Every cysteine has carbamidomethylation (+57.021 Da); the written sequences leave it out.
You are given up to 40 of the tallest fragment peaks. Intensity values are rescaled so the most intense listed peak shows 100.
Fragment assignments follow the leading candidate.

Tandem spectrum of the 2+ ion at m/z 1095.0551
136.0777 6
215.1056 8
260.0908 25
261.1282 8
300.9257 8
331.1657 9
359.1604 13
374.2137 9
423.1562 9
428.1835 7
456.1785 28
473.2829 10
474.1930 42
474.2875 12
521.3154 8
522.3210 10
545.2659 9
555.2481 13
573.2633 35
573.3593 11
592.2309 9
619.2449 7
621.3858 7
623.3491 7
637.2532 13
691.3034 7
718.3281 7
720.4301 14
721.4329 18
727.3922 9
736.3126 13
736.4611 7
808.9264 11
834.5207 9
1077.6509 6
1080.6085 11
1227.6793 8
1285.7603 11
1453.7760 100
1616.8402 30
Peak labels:
ion	m/z
y5	623.35
y10	1080.61
y11	1227.68
y13	1453.78
y13++	727.39
y14	1616.84
y14++	808.93
b3	260.09
b4	359.16
b5	474.19
b6	573.26
b5-H2O	456.18
b6-H2O	555.25
a4	331.17
a6	545.27
DV internal	215.11
YP internal	261.13
imm(Y)	136.08
Candidates:
  SGDVDVYPEFSGTVLETFVK (0.90)
Elemental formula: C100H149N21O34
Calculated monoisotopic mass: 2188.0576 Da
Bond coverage: 8 of 19
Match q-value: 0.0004
Order not fixed by the main ion series: S1-D3, P8-E9, S11-L15, E16-K20

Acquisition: Recorded for this sample: material: bacterial cells; medium: meat simulation medium; time: exponential growth phase. The protease here was trypsin. Instrument: Q Exactive HF-X; fragmentation: HCD.